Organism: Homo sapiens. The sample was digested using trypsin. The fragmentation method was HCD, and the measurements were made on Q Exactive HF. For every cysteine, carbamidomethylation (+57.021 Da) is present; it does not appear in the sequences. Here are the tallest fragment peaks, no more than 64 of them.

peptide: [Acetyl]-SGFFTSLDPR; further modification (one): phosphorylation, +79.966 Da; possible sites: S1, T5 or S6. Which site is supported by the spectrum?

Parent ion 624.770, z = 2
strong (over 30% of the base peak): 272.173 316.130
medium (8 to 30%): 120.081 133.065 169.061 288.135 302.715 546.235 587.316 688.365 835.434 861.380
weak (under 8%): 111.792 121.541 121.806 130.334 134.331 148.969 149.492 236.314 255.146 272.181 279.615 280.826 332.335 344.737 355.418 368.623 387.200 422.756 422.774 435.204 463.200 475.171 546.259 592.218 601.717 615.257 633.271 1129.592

Take y(6) at 688.365 and y(7) at 835.434: this evidence fits S1 and not T5. On the basis of y(5) at 587.316, y(6) at 688.365 and y(7) at 835.434, the site that fits is S1, not S6. [Acetyl]-S[Phospho]GFFTSLDPR, with S1 as the site.

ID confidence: very high, 99%
Annotation: 272.173 (y(2)), 316.130 (b(3)-H3PO4), 169.061 (b(2)-H3PO4), 688.365 (y(6)), 835.434 (y(7)), 120.081 (immonium F), 587.316 (y(5)), 463.200 (b(4)-H3PO4), 387.200 (y(3)), 255.146 (y(2)-NH3)